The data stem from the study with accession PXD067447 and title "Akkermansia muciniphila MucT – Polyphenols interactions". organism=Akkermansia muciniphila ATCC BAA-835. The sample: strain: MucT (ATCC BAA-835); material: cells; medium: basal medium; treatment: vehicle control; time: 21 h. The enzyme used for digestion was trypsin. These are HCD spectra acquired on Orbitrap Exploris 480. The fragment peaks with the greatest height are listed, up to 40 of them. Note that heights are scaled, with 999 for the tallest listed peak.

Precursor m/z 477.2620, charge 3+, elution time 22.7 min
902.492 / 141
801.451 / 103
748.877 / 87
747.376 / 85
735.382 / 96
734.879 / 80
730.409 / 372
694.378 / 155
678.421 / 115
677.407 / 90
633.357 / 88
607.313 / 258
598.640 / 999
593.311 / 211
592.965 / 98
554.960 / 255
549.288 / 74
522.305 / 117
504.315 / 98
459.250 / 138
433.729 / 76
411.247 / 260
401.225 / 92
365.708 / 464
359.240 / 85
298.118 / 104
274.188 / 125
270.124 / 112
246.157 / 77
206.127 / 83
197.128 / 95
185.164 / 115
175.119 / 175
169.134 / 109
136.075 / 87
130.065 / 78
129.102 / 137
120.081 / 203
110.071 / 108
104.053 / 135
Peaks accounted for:
* 129.102 = y1-H2O
* 298.118 = b2-H2O
* 365.708 = y7²⁺
* 401.225 = y8²⁺
* 504.315 = y5
* 633.357 = y6
* 730.409 = y7
* 801.451 = y8
* 902.492 = y9
Best hit: EWVITAPEGTKAK
Reliability: fairly confident
Modified residues: none | Theoretical neutral mass: 1428.7613 Da | Intensity explained: 25% | From protein: Tetratricopeptide TPR_2 repeat protein (Amuc_0025, B2UL83) | Organism: Akkermansia muciniphila | Neutral mass: 1428.764 Da | Order not shown by the fragments: E1-I4, G9-K13